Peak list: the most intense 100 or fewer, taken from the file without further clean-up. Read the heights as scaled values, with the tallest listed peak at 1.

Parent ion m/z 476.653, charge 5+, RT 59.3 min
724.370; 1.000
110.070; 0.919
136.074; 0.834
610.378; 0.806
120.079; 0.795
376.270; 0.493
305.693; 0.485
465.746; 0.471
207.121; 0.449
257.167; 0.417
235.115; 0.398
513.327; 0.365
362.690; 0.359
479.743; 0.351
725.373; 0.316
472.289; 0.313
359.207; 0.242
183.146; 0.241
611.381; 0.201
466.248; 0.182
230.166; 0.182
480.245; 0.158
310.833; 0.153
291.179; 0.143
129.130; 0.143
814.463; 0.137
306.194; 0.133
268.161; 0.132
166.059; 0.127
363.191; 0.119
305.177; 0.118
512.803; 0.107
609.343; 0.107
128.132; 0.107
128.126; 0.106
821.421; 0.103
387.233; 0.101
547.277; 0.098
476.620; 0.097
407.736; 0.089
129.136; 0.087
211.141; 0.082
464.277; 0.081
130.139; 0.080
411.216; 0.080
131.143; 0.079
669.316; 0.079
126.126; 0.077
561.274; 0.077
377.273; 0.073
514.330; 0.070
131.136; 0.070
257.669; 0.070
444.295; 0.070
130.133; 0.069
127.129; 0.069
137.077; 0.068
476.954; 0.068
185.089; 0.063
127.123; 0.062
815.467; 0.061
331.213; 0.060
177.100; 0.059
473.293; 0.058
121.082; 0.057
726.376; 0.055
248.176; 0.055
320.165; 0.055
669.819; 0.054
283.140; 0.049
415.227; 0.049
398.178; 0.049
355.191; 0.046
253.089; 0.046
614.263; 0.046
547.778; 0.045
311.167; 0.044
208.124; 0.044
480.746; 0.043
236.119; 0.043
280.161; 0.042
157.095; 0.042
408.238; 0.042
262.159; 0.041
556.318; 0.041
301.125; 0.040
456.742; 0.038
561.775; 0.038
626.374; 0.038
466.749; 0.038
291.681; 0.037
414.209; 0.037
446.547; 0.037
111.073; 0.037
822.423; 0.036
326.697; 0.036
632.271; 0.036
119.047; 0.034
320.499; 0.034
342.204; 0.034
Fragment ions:
376.270 → y1 +K(+229.16)
513.327 → y2 +H
257.167 → y2^2
610.378 → y3 +P
305.693 → y3^2
814.463 → y5 +GF
407.736 → y5^2
464.277 → y6^2 +I
512.803 → y7^2 +P
342.204 → y7^3
556.318 → y8^2 +S
359.207 → b1 +(+229.16)-E
472.289 → b2 +L
609.343 → b3 +H
305.177 → b3^2
724.370 → b4 +D
362.690 → b4^2
821.421 → b5 +P
411.216 → b5^2
479.743 → b6^2 +H
320.165 → b6^3
561.274 → b7^2 +Y
669.316 → b9-H2O^2
331.213 → a1
444.295 → a2
157.095 → int. SP-CO
183.146 → int. PI-CO
185.089 → int. SP
207.121 → int. PH-CO
211.141 → int. PI
235.115 → int. PH
253.089 → int. HD
268.161 → int. PIG
301.125 → int. HY
355.191 → int. SPIG
398.178 → int. PHY
415.227 → int. PIGF
632.271 → int. PHYFS
110.070 → imm H
120.079 → imm F
136.074 → imm Y
230.166 → whole tag
126.126 → tag reporter
127.123 → tag reporter
127.129 → tag reporter
128.126 → tag reporter
128.132 → tag reporter
129.130 → tag reporter
129.136 → tag reporter
130.133 → tag reporter
130.139 → tag reporter
131.136 → tag reporter
131.143 → tag reporter
111.073 → imm H 13C
121.082 → imm F 13C
137.077 → imm Y 13C
208.124 → int. PH-CO 13C
236.119 → int. PH 13C
257.669 → y2^2 13C
306.194 → y3^2 13C
320.499 → b6^3 13C
363.191 → b4^2 13C
377.273 → y1 13C
408.238 → y5^2 13C
473.293 → b2 13C
480.245 → b6^2 13C
480.746 → b6^2 13C2
514.330 → y2 13C
561.775 → b7^2 13C
611.381 → y3 13C
669.819 → b9-H2O^2 13C
725.373 → b4 13C
726.376 → b4 13C2
815.467 → y5 13C
822.423 → b5 13C
Peptide candidates: {"(+229.16)-ELHDPHYFSPIGFPHK(+229.16)": "99%"}
Modifications: a TMT 6/10/11-plex tag on the N-terminus and a TMT 6/10/11-plex tag on K16 | Backbone bonds with an ion: 14 of 15 | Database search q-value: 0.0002 | From protein: Clusterin (Clu, Q06890) | Taxon: Mus musculus | Observed mass: 2378.229 Da | Stretches of unproven order: G12-F13

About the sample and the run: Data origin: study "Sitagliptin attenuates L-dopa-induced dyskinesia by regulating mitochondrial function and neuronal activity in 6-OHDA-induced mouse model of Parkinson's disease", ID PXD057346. The sample under study is from Mus musculus. Experimental condition: run type: fraction series; material: striatum; mixed conditions: vehicle + L-dopa and sitagliptin + L-dopa; fraction: fraction 09. Enzyme: trypsin. Spectra were recorded on Orbitrap Exploris 240 using HCD fragmentation.